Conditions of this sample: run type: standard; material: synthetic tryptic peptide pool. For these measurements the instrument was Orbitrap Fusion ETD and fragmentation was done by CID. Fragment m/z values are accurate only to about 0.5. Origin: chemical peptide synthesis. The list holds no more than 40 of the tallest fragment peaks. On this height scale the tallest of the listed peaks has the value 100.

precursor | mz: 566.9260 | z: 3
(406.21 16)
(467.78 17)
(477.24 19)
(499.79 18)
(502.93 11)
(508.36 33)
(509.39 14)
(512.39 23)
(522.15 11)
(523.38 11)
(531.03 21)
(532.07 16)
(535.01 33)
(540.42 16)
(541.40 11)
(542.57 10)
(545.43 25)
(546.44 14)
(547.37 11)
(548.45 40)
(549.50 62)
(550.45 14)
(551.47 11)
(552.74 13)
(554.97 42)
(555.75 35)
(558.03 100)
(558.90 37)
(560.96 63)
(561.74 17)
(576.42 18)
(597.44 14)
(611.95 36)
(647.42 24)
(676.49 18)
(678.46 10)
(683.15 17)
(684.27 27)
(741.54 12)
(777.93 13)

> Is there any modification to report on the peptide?
Yes, the peptide carries carbamidomethylation on C16.

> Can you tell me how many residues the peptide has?
The peptide has 17 residues.

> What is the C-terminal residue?
Arginine [R].

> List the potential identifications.
STAHASEPGGQQAAAC[+57.0215]R
Probability: 0.99

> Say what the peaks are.
mz,ion
406.21,y3
477.24,y4
548.45,y5
676.49,y6
508.36,y10^2
684.27,b7
512.39,b11^2
576.42,b12^2
611.95,b13^2
647.42,b14^2
683.15,b15^2
560.96,precursor-18^3

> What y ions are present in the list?
y3, y4, y5, y6 and y10.

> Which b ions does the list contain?
b7, b11, b12, b13, b14 and b15.